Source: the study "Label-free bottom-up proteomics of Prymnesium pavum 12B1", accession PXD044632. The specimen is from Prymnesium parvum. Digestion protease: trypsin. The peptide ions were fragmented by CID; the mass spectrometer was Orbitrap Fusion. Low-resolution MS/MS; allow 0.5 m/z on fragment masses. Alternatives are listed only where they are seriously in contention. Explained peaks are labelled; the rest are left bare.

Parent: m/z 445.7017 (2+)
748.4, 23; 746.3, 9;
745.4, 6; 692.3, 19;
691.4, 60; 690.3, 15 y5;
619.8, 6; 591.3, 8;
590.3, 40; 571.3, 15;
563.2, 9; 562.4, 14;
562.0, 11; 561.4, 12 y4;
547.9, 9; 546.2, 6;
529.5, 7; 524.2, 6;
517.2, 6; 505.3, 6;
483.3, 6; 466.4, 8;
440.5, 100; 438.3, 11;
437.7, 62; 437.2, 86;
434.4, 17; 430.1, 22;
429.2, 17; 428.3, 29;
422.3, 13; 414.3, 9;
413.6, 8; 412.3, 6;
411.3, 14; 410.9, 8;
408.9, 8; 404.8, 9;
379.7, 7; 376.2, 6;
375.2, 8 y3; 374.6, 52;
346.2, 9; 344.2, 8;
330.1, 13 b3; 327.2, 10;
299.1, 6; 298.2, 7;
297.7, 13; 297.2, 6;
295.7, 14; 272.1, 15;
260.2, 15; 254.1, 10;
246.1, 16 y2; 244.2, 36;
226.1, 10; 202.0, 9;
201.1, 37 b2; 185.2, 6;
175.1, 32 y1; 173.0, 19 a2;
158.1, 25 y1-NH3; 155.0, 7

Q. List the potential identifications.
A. AEEWEAR [probable]

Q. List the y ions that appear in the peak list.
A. y1, y2, y3, y4 and y5.

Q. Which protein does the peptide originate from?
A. Uncharacterized protein (AB1Y20_011164, A0AB34IL26), residues 429 to 435; it is shared, with other genes numbering 1.

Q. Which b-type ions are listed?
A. b2 and b3.